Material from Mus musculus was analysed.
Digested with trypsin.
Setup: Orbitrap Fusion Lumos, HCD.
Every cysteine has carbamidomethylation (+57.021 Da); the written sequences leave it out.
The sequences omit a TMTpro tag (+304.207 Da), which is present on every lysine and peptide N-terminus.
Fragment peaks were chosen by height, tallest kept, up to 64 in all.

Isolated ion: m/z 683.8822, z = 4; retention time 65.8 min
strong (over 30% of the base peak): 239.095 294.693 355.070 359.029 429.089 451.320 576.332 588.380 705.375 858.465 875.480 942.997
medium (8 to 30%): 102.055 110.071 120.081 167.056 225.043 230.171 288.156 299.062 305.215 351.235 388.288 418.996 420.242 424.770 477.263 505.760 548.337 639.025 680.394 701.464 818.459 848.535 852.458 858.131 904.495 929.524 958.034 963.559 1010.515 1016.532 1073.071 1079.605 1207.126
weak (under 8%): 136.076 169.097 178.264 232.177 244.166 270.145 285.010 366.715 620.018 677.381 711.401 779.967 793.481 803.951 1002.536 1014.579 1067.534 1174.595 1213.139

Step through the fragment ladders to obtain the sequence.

Precursor at m/z 683.8822 and 4+, hence neutral mass 2731.500 Da.

y ladder, starting at 19.018 for water plus a proton, read from the C-terminus:
y1 451.320: +432.302 = K(+304.21)
y2 588.380: +137.060 = H
y3 701.464: +113.084 = L/I
y4 848.535: +147.071 = F
y5 963.559: +115.024 = D
Last y ion to MH+: 1768.95 = a gap (residues unknown)

b series | from N-terminus | start H+ (1.007):
b1 420.242: +419.235 = D with the terminal +304.21
b2 477.263: +57.021 = G
b3 576.332: +99.069 = V
b4 705.375: +129.043 = E
b5 818.459: +113.084 = L/I
b6 875.480: +57.021 = G
b ion 1174.595: +299.115 = a gap (residues unknown)

The complement of y 963.559 lies 595.36 from b 1174.595: a gap consistent with K(+304.21) + Y

Result: DGVELG{299.115}{595.36}DFLHK, incomplete where a mass is shown. I and L are not distinguished.

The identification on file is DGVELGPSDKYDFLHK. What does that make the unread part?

PSD weighs 299.112, for the gap of 299.115.
K(+304.21)Y weighs 595.365, for the gap of 595.36.
The whole peptide comes to 2731.500 Da, against 2731.500 measured.

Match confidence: high, 99%
Peak labels:
mz,ion
705.375,b4
451.320,y1
588.380,y2
294.693,y2(2+)
576.332,b3
858.465,internal KYDF
875.480,b6
942.997,b12(2+)
818.459,b5
110.071,immonium H
305.215,intact tag
477.263,b2
958.034,y11(2+)
420.242,b1
1016.532,b13(2+)
701.464,y3
929.524,y10(2+)
548.337,a3
1073.071,b14(2+)
848.535,y4
424.770,y4(2+)
120.081,immonium F
102.055,immonium E
351.235,y3(2+)
963.559,y5
639.025,y11(3+)
1010.515,internal PSDKYD
803.951,b10(2+)
620.018,y10(3+)
1174.595,b9
779.967,y7(2+)
677.381,a4
711.401,internal DKY
136.076,immonium Y
1014.579,y12(2+)